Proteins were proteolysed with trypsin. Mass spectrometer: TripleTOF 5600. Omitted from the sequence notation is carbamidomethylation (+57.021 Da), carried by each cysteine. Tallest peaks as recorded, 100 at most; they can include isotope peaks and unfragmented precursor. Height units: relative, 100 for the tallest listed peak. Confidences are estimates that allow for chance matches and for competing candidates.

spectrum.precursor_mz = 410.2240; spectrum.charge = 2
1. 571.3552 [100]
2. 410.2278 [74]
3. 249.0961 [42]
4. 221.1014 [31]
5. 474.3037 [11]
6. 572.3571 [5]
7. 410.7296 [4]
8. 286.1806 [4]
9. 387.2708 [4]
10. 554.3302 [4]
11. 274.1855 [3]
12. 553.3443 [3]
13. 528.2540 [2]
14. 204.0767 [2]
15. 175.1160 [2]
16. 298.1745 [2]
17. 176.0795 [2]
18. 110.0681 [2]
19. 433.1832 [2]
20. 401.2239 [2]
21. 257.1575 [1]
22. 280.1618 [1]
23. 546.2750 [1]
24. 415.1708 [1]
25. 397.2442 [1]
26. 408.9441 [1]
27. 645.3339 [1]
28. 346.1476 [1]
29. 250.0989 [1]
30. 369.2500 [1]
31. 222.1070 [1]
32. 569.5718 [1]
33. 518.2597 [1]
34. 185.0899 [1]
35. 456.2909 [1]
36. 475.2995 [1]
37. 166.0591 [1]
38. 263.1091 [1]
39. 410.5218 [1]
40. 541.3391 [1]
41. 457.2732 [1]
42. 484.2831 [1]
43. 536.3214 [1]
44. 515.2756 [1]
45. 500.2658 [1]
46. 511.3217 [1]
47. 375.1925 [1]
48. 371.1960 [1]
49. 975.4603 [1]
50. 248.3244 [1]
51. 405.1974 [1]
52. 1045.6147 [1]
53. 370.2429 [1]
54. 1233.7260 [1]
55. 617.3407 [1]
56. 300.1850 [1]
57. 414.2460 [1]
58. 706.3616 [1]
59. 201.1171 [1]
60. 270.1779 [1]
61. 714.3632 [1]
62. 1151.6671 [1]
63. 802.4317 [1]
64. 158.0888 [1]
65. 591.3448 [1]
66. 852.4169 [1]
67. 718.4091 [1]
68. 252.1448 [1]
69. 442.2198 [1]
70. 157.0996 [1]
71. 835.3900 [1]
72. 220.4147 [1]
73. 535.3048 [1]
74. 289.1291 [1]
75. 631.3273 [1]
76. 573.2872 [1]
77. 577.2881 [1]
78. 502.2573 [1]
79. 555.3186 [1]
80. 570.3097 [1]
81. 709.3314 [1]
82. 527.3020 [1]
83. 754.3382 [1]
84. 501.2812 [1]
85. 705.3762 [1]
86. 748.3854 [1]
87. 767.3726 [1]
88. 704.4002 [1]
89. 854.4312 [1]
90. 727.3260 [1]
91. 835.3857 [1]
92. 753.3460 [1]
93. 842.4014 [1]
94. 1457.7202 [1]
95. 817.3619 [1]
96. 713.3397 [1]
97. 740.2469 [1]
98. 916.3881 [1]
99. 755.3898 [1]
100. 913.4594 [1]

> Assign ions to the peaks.
- y1+ +R, 175.1160
- y2+ +V, 274.1855
- y3+ +I, 387.2708
- y4+ +S, 474.3037
- y5+ +P, 571.3552
- y5++, 286.1806
- b2+ +(pyro)-QH, 249.0961
- b3+ +P, 346.1476
- b4+ +S, 433.1832
- b5+ +I, 546.2750
- b6+ +V, 645.3339
- y2-NH3+, 257.1575
- y3-NH3+, 370.2429
- y4-H2O+, 456.2909
- y4-NH3+, 457.2732
- y5-H2O+, 553.3443
- y5-NH3+, 554.3302
- b4-H2O+, 415.1708
- b5-H2O+, 528.2540
- a2+, 221.1014
- a6+, 617.3407
- parent-H2O++, 401.2239
- parent++, 410.2278
- internal PS, 185.0899
- internal PSI, 298.1745
- internal PSIV, 397.2442
- immonium H, 110.0681
- a2+ M+1, 222.1070
- b2+ M+1, 250.0989
- parent++ M+1, 410.7296
- y5+ M+1, 572.3571

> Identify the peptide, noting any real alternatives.
(pyro)-QHPSIVR
ID confidence: confident
Could also be: none close